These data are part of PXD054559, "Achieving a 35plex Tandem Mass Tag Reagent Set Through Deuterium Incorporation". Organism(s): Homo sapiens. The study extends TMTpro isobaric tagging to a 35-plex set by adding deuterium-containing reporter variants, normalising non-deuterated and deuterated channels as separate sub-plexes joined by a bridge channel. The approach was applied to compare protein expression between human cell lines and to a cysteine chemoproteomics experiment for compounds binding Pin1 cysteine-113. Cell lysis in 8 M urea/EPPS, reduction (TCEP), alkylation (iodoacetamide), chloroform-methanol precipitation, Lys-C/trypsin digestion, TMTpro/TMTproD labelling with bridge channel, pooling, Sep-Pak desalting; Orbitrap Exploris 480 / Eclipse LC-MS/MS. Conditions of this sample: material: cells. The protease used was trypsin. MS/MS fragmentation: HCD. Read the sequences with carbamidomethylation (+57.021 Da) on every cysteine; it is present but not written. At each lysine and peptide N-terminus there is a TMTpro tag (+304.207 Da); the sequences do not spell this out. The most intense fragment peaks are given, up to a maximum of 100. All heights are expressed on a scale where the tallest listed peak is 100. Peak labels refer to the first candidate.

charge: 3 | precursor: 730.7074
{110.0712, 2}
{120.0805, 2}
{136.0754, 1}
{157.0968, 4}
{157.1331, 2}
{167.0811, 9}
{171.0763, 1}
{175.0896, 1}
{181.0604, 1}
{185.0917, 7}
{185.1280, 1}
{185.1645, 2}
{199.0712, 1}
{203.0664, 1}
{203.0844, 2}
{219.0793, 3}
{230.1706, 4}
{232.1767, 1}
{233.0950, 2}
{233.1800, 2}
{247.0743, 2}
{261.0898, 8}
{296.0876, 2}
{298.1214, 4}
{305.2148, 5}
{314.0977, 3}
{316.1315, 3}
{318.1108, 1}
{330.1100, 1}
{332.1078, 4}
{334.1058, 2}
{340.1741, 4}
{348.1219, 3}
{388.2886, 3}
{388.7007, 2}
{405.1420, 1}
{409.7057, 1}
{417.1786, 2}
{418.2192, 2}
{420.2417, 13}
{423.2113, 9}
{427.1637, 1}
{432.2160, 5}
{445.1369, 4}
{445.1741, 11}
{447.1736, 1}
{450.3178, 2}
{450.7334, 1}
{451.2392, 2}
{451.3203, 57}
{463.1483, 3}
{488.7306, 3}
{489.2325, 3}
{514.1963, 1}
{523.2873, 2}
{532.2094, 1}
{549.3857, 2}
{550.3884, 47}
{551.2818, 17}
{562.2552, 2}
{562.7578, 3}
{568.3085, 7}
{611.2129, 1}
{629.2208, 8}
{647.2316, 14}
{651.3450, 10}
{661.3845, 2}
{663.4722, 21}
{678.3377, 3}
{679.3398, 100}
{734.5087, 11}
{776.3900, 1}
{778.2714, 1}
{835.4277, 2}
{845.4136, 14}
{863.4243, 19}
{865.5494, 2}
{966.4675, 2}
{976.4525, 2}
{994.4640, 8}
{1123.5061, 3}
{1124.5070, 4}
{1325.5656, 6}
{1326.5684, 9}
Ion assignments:
- y1 +K, 451.3203
- y2 +V, 550.3884
- y3 +L, 663.4722
- y4 +A, 734.5087
- y5 +M, 865.5494
- b1 +D, 420.2417
- b2 +M, 551.2818
- b3 +Q, 679.3398
- b4 +P, 776.3900
- b5 +S, 863.4243
- b6 +M, 994.4640
- b7 +E, 1123.5061
- b9 +SD, 1325.5656
- b5-H2O, 845.4136
- b6-H2O, 976.4525
- a2, 523.2873
- a3, 651.3450
- a5, 835.4277
- a6, 966.4675
- internal PS-CO, 157.0968
- internal AL-CO, 157.1331
- internal PS-H2O, 167.0811
- internal MA-CO, 175.0896
- internal PS, 185.0917
- internal AL, 185.1280
- internal SD, 203.0664
- internal MA, 203.0844
- internal SM, 219.0793
- internal ME-CO, 233.0950
- internal DM, 247.0743
- internal ME, 261.0898
- internal PSM-H2O, 298.1214
- internal ESD-H2O, 314.0977
- internal PSM, 316.1315
- internal DMA, 318.1108
- internal SME-H2O, 330.1100
- internal ESD, 332.1078
- internal SDM, 334.1058
- internal SME, 348.1219
- internal SDMA, 405.1420
- internal PSME, 445.1741
- internal MESD, 463.1483
- internal PSMES, 532.2094
- internal PSMESD, 647.2316
- cleaved tag, 305.2148
- b7 M+1, 1124.5070
- b9 M+1, 1326.5684
Putative peptide: DMQPSMESDMALVK (prob. 99%)
Modified residues: only the fixed ones | Molecular formula: C80[13C]14H158N18[15N]4O30S3 | Explained intensity: 82% | Protein match: Microtubule-associated protein 4 (MAP4, P27816) | Protein's organism: Homo sapiens | Order not shown by the fragments: S8-D9